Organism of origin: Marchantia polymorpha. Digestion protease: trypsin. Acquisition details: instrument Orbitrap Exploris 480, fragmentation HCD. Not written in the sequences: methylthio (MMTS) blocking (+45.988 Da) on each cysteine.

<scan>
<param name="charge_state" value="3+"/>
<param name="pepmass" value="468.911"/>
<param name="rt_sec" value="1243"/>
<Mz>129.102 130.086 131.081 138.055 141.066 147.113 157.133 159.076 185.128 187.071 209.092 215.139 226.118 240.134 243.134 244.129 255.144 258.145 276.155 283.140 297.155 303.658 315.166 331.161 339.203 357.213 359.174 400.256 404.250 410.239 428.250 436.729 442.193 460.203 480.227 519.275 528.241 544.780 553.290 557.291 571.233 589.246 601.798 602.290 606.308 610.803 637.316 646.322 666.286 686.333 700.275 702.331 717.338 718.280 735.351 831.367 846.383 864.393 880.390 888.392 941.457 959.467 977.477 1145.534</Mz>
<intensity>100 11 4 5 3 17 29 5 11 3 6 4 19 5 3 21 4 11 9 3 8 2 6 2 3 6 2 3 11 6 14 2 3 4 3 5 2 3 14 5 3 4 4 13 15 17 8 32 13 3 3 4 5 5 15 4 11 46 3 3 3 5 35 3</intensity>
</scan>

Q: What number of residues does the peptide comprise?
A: Residue count: 12.

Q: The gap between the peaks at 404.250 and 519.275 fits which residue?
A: Here the gap is 115.025, a match for aspartate (D) with its residue mass of 115.027.

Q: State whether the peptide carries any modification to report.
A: Nope.

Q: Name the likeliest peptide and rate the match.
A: LADKIEESDKEK
Estimated probability: 0.99

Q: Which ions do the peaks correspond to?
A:
147.113 → y1
276.155 → y2
404.250 → y3
519.275 → y4
606.308 → y5
303.658 → y5(2+)
735.351 → y6
864.393 → y7
977.477 → y8
553.290 → y9(2+)
610.803 → y10(2+)
646.322 → y11(2+)
185.128 → b2
428.250 → b4
129.102 → y1-H2O
130.086 → y1-NH3
258.145 → y2-H2O
717.338 → y6-H2O
359.174 → y6-H2O(2+)
846.383 → y7-H2O
959.467 → y8-H2O
544.780 → y9-NH3(2+)
601.798 → y10-H2O(2+)
602.290 → y10-NH3(2+)
637.316 → y11-H2O(2+)
410.239 → b4-H2O
157.133 → a2
400.256 → a4
159.076 → AD-CO internal
187.071 → AD internal
215.139 → IE-CO internal
243.134 → IE internal
244.129 → DK internal
315.166 → ADK internal
331.161 → SDK internal
357.213 → DKI internal
460.203 → ESDK internal

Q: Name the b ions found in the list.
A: b2 and b4.